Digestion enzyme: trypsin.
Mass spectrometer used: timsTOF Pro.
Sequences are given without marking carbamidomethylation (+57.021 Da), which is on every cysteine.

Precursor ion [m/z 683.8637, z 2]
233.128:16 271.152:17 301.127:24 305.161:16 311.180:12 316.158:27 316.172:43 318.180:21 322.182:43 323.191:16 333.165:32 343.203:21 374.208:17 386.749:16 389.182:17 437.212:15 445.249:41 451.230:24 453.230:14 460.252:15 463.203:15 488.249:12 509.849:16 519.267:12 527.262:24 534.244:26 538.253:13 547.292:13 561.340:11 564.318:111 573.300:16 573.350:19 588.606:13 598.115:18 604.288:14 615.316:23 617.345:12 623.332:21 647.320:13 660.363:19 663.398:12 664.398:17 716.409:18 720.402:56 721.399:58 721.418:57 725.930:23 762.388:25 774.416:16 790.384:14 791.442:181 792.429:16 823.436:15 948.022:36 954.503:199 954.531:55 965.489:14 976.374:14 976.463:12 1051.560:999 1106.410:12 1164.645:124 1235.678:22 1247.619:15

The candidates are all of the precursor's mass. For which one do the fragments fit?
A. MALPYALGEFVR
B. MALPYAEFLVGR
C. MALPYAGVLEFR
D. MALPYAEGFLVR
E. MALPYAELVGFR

Answer C: MALPYAGVLEFR.

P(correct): 99%
Labelled peaks:
- 305.161: y2-NH3
- 316.172: b3
- 322.182: y2
- 374.208: int LPY
- 389.182: int PYAG
- 451.230: y3
- 488.249: int PYAGV
- 547.292: y4-NH3
- 564.318: y4
- 647.320: b6
- 720.402: y6
- 774.416: y7-NH3
- 791.442: y7
- 954.503: y8
- 1051.560: y9
- 1164.645: y10
- 1235.678: y11